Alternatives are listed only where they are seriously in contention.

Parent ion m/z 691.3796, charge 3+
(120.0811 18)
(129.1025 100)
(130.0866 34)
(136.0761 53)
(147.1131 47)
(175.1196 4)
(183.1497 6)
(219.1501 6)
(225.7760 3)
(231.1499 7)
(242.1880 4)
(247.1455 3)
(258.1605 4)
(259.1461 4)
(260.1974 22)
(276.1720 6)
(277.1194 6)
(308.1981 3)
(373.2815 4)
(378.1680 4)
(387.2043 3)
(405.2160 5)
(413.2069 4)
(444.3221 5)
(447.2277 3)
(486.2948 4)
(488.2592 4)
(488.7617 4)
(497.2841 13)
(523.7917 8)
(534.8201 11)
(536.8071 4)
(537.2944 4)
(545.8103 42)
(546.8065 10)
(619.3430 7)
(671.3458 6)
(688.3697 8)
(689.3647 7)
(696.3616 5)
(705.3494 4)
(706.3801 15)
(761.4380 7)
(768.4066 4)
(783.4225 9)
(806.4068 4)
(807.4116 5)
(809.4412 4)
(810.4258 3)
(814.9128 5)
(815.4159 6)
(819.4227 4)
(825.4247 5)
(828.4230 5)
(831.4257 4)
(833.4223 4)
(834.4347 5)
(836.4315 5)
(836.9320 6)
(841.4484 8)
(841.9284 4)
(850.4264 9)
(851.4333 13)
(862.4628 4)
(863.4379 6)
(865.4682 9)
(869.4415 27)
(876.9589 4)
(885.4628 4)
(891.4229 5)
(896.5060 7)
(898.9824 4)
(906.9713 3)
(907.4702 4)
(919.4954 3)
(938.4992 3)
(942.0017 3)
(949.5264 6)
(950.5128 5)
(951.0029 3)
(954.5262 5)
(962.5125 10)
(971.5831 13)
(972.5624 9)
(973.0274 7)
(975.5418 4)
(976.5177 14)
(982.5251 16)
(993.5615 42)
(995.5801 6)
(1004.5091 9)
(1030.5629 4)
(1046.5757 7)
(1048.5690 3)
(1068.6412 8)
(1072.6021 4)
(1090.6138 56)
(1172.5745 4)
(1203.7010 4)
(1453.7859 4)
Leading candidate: KFETLSYLPPLSTEALLK and a sodium ion in place of a proton (+21.982 Da), position not fixed by the fragments, 90%
Measured neutral mass: 2071.117 Da
Interpreted peaks:
* 147.11 = y1
* 260.20 = y2
* 373.28 = y3
* 444.32 = y4
* 783.42 = y7
* 896.51 = y8
* 993.56 = y9
* 497.28 = y9²⁺
* 1090.61 = y10
* 545.81 = y10²⁺
* 1203.70 = y11
* 1453.79 = y13
* 898.98 = y16²⁺
* 276.17 = b2
* 405.22 = b3
* 619.34 = b5
* 706.38 = b6
* 869.44 = b7
* 982.53 = b8
* 814.91 = b14²⁺
* 850.43 = b15²⁺
* 906.97 = b16²⁺
* 129.10 = y1-H2O
* 130.09 = y1-NH3
* 242.19 = y2-H2O
* 975.54 = y9-H2O
* 1072.60 = y10-H2O
* 536.81 = y10-H2O²⁺
* 537.29 = y10-NH3²⁺
* 258.16 = b2-H2O
* 259.15 = b2-NH3
* 387.20 = b3-H2O
* 688.37 = b6-H2O
* 851.43 = b7-H2O
* 806.41 = b14-NH3²⁺
* 841.93 = b15-NH3²⁺
* 841.45 = a7
* 954.53 = a8
* 277.12 = FE internal
* 308.20 = LPP internal
* 378.17 = FET internal
* 120.08 = imm(F)
* 136.08 = imm(Y)
* 815.42 = b14²⁺ isotope
* 907.47 = b16²⁺ isotope

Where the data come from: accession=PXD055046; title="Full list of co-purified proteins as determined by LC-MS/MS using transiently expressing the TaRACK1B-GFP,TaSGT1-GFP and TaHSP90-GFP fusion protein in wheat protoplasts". The analysed material came from Triticum aestivum. Recorded for this sample: material: protoplasts; genotype: transient expression of TaSGT1-GFP; treatment: bait TaSGT1-GFP; time: 16 h after transfection; extract: immunoprecipitation eluate. The enzyme used for digestion was trypsin. MS/MS fragmentation: HCD.